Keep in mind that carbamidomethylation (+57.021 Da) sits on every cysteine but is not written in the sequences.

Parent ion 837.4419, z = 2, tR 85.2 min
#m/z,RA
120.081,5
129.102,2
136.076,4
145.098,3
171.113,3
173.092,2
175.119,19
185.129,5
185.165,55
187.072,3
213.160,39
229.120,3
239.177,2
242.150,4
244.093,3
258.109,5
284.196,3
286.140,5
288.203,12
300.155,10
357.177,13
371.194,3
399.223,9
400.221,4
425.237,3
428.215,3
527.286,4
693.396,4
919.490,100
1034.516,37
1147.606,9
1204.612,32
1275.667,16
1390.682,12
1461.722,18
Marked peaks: 175.119 y1+ +R, 288.203 y2+ +L, 693.396 y5+ +YLE, 919.490 y7+ +PE, 1034.516 y8+ +D, 1147.606 y9+ +I, 1204.612 y10+ +G, 1275.667 y11+ +A, 1390.682 y12+ +D, 1461.722 y13+ +A, 213.160 b2+ +VL, 284.196 b3+ +A, 399.223 b4+ +D, 527.286 b6+ +AG, 400.221 y3-NH3+, 185.165 a2+, 171.113 int GI, 185.129 int LA, 187.072 int AD, 229.120 int ID, 242.150 int AGI, 244.093 int DAG, 258.109 int ADA, 286.140 int GID, 300.155 int LAD, 357.177 int DAGI, 371.194 int LADA, 136.076 imm Y
Best match: VLADAGIDPEYLELR (confidence 99%)
Formula: C75H120N18O25
Theoretical neutral mass: 1672.8672 Da
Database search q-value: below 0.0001
Observed mass: 1672.869 Da
Residues whose order the peaks leave open: V1-L2, P9-E10, Y11-E13

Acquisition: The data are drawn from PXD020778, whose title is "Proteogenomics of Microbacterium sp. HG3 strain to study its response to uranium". Species sampled: Microbacterium sp. The study examines the proteome of Microbacterium sp. HG3 exposed to 10 µM uranyl nitrate compared with unexposed control cultures. Samples were taken 30 min, 4 h and 24 h after exposure, and spectra were searched against a protein database derived from the strain's complete genome. Conditions of this sample: strain: HG3. Protease: trypsin. The instrument used was Q Exactive HF.